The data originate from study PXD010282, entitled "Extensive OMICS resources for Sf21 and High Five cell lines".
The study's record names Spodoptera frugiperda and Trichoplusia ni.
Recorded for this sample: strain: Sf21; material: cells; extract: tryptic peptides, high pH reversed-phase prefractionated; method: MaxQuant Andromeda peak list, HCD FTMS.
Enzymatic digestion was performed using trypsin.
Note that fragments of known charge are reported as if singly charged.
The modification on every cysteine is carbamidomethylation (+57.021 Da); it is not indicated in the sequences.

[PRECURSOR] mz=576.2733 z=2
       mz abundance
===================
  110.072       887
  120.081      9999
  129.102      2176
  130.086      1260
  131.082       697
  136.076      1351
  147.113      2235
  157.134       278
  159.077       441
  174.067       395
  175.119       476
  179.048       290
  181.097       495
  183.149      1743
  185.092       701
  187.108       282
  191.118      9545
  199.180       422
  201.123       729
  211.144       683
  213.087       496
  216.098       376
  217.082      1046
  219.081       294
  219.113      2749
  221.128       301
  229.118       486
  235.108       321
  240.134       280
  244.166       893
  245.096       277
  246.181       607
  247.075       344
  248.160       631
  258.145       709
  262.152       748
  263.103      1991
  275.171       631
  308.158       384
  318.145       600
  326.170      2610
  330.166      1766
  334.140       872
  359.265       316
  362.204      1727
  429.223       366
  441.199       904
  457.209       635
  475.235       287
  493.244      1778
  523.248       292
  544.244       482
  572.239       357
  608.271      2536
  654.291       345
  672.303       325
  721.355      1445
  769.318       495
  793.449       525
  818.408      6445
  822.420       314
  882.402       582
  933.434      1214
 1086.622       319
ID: AFDPLDMSQK
Certainty: 99%
PTMs: none
Calculated mass: 1150.5329 Da
Intensity explained: 77%
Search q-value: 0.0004
Order taken from the database: A1-F2
Identified fragments: F immonium (120.081); a2 (191.118); y7 (818.408); b2 (219.113); internal-DPL (326.170); y5 (608.271); y1 (147.113); y1-H2O (129.102); internal-FD (263.103); y4 (493.244); internal-PL-CO (183.149); y3 (362.204); y6 (721.355); y1-NH3 (130.086); y8 (933.434); internal-DPLD (441.199); b3 (334.140); internal-LD-CO (201.123); y2-NH3 (258.145); internal-DP-CO (185.092); internal-PL (211.144); internal-PLDM (457.209); y2 (275.171); internal-DP (213.087); internal-LD (229.118); internal-PLDMS (544.244); internal-SQ (216.098); internal-DM (247.075); internal-PLDMSQ (672.303); internal-FD-CO (235.108); internal-MS (219.081); y4-H2O (475.235)